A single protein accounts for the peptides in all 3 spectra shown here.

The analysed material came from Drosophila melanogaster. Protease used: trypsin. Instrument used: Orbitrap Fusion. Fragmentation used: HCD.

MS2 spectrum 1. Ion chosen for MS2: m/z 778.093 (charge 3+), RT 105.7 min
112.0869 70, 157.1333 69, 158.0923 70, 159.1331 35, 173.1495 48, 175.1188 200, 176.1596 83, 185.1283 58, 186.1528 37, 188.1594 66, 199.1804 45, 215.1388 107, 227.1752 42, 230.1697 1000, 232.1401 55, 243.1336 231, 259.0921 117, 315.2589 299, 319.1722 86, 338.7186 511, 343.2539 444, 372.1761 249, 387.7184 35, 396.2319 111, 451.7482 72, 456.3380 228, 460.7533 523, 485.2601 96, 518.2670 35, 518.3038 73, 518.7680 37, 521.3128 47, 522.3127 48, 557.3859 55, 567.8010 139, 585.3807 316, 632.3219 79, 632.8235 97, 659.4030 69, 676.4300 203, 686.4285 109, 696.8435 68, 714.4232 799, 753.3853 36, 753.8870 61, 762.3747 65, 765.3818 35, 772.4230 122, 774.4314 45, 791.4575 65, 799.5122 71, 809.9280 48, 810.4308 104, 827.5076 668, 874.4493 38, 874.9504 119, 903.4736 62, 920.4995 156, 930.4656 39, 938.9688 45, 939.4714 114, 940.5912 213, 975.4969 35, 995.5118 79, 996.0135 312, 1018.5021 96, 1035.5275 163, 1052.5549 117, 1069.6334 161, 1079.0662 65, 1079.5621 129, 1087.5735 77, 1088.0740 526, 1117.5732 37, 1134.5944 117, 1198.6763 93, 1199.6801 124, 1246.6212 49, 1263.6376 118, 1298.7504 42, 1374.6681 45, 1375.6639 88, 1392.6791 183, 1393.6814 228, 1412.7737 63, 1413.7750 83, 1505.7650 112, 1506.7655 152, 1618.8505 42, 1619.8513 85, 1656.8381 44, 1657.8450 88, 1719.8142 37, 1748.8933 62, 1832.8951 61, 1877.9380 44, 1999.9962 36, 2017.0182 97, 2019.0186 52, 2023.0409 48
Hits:
- (tmt)-ILEELIEEVDEDK(tmt)SGR: 99%
Fragment ions: imm R-NH3 at 112.0869, y1-NH3 at 158.0923, y1 at 175.1188, internal LI-CO at 199.1804, internal LE-CO at 215.1388, internal LI at 227.1752, cleaved tag at 230.1697, y2 at 232.1401, internal LE at 243.1336, internal EE at 259.0921, a1 at 315.2589, y3 at 319.1722, y4 2+ at 338.7186, b1 at 343.2539, internal LEE at 372.1761, y5-NH3 2+ at 387.7184, y5 2+ at 396.2319, y6-H2O 2+ at 451.7482, b2 at 456.3380, y6 2+ at 460.7533, internal LEEL at 485.2601, y7 2+ at 518.2670, y7 2+ 13C at 518.7680, a3 at 557.3859, y8 2+ at 567.8010, b3 at 585.3807, y9 2+ at 632.3219, y9 2+ 13C at 632.8235, y4-NH3 at 659.4030, y4 at 676.4300, a4 at 686.4285, y10 2+ at 696.8435, b4 at 714.4232, y11 2+ at 753.3853, y11 2+ 13C at 753.8870, precursor-NH3 3+ at 772.4230, y5-NH3 at 774.4314, y5 at 791.4575, a5 at 799.5122, y12 2+ at 809.9280, b5 at 827.5076, y13 2+ at 874.4493, y6-NH3 at 903.4736, y6 at 920.4995, y14-NH3 2+ at 930.4656, y14 2+ at 938.9688, b6 at 940.5912, y15 2+ at 995.5118, y7-NH3 at 1018.5021, y7 at 1035.5275, b7 at 1069.6334, y8-NH3 at 1117.5732, y8 at 1134.5944, b8 at 1198.6763, b8 13C at 1199.6801, y9-NH3 at 1246.6212, y9 at 1263.6376, y10-H2O at 1374.6681, y10-NH3 at 1375.6639, y10 at 1392.6791, y10 13C at 1393.6814, b10 at 1412.7737, b10 13C at 1413.7750, y11 at 1505.7650, y11 13C at 1506.7655, y12 at 1618.8505, b12 at 1656.8381, b12 13C at 1657.8450

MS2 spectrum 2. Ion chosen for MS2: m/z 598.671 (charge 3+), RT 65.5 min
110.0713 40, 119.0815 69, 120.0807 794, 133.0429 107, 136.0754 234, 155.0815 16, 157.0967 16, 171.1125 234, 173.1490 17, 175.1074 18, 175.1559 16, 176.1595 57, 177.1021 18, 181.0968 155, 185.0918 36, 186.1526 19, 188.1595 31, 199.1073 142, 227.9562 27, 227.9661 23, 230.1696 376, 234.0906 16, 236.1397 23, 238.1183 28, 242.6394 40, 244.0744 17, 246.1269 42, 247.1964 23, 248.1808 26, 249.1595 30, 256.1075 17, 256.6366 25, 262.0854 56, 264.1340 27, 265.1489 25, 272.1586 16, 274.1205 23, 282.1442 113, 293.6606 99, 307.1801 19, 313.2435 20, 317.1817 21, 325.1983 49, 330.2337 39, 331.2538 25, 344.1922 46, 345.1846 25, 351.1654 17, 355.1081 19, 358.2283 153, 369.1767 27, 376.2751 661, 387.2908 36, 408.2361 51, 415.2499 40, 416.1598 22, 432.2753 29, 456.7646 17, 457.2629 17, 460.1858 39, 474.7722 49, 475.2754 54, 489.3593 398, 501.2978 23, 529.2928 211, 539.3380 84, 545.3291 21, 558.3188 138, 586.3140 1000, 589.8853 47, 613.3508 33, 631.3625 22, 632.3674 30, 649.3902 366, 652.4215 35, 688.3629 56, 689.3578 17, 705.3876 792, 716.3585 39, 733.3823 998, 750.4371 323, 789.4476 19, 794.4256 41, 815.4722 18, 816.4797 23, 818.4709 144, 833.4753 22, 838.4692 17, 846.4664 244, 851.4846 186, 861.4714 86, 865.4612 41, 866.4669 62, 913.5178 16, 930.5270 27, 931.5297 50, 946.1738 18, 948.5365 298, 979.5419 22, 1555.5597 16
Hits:
- (tmt)-QGNGFIPTTC(cam)LK(tmt): 99%
Fragment ions: imm F at 120.0807, imm C(cam) at 133.0429, internal PT-CO at 171.1125, internal PT-H2O at 181.0968, internal PT at 199.1073, cleaved tag at 230.1696, internal TC(cam)-CO at 234.0906, internal TC(cam)-H2O at 244.0744, internal C(cam)L-CO at 246.1269, internal TC(cam) at 262.0854, internal C(cam)L at 274.1205, y3 2+ at 325.1983, a1 at 330.2337, b1 at 358.2283, y1 at 376.2751, b2 at 415.2499, internal PTTC(cam) at 460.1858, y6 2+ at 474.7722, y6 2+ 13C at 475.2754, y2 at 489.3593, a3 at 501.2978, b3 at 529.2928, a4 at 558.3188, b4 at 586.3140, y3-NH3 at 632.3674, y3 at 649.3902, a5 at 705.3876, b5-NH3 at 716.3585, b5 at 733.3823, y4 at 750.4371, a6 at 818.4709, y5-H2O at 833.4753, b6 at 846.4664, y5 at 851.4846, y6-H2O at 930.5270, y6 at 948.5365

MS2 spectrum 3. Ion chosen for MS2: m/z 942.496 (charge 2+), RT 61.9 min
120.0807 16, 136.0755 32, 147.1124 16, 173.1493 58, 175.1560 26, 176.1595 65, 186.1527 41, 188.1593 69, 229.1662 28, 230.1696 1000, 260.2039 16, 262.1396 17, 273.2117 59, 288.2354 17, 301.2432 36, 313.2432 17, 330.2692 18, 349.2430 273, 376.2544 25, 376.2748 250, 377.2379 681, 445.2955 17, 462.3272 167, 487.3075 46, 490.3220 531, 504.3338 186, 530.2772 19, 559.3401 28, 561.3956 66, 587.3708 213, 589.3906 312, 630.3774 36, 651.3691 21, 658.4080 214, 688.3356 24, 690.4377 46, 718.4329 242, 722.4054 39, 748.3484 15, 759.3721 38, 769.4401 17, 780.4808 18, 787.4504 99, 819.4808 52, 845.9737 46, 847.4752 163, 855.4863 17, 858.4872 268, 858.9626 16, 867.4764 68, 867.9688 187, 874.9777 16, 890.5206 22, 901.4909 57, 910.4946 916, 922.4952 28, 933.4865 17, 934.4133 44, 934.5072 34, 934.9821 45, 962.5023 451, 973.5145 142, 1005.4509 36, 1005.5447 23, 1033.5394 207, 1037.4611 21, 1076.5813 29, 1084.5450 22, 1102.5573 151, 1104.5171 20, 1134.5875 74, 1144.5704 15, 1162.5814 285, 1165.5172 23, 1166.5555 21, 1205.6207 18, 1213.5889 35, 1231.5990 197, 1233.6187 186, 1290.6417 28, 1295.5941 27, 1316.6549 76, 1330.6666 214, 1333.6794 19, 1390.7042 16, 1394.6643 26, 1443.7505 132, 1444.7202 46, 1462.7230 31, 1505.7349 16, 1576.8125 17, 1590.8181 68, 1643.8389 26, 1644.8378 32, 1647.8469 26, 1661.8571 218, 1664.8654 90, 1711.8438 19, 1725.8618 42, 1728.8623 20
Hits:
- (tmt)-FIVEEDAEAM(ox)QK(tmt): 99%
Fragment ions: imm F at 120.0807, cleaved tag at 230.1696, a1 at 349.2430, y1 at 376.2748, b1 at 377.2379, a2 at 462.3272, y2-NH3 at 487.3075, b2 at 490.3220, y2 at 504.3338, a3 at 561.3956, y3-CH4SO at 587.3708, b3 at 589.3906, y3 at 651.3691, y4-CH4SO at 658.4080, a4 at 690.4377, b4 at 718.4329, y4 at 722.4054, y5-CH4SO at 787.4504, a5 at 819.4808, b5 at 847.4752, y6-CH4SO at 858.4872, precursor-CH4SO 2+ at 910.4946, precursor-H2O 2+ at 933.4865, a6 at 934.5072, b6 at 962.5023, y7-CH4SO at 973.5145, a7 at 1005.5447, b7 at 1033.5394, y8-CH4SO at 1102.5573, a8 at 1134.5875, b8-H2O at 1144.5704, b8 at 1162.5814, y8 at 1166.5555, a9 at 1205.6207, y9-CH4SO at 1231.5990, b9 at 1233.6187, y9 at 1295.5941, b10-CH4SO at 1316.6549, y10-CH4SO at 1330.6666, y10 at 1394.6643, y11-CH4SO at 1443.7505, b11-CH4SO at 1444.7202

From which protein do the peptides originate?
Troponin C, isoform 3 (TpnC73F, P47949).

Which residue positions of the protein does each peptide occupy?
ILEELIEEVDEDKSGR (51-66), FIVEEDAEAMQK (79-90), QGNGFIPTTCLK (102-113).

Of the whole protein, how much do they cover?
Sequence coverage is 26% (40 of 155 residues).